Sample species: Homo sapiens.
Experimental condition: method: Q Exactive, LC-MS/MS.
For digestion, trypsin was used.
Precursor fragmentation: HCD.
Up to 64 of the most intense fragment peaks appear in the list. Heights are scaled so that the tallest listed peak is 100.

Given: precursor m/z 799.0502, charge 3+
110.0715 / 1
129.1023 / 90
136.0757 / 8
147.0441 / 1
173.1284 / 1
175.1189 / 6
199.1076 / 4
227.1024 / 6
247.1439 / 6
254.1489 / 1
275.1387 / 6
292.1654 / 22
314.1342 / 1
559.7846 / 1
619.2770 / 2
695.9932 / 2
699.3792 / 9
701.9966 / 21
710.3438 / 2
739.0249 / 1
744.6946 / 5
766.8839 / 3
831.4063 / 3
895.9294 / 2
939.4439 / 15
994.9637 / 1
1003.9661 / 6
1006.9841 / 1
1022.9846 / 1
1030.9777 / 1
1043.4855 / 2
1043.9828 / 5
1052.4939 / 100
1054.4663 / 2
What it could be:
- YKPESEELTAERITEFC(cam)HR 99%
Mods: carbamidomethylation on C17
Chemical formula: C103H159N29O35S
Calculated mass: 2394.1274 Da
Error: +0.6 ppm
Explained intensity: 65%
Species: Homo sapiens
Labelled peaks: H immonium (110.0715) | Y immonium (136.0757) | y1 (175.1189) | int(PE-CO) (199.1076) | int(PE) (227.1024) | b2-NH3 (275.1387) | b2 (292.1654) | int(PES) (314.1342) | y8^2+ (559.7846) | y4 (619.2770) | y17^3+ (701.9966) | y11^2+ (710.3438) | y18^3+ (744.6946) | y12^2+ (766.8839) | y13^2+ (831.4063) | y14^2+ (895.9294) | y15^2+ (939.4439) | y16-H2O^2+ (994.9637) | y16^2+ (1003.9661) | y17-H2O^2+ (1043.4855) | y17-NH3^2+ (1043.9828) | y17^2+ (1052.4939)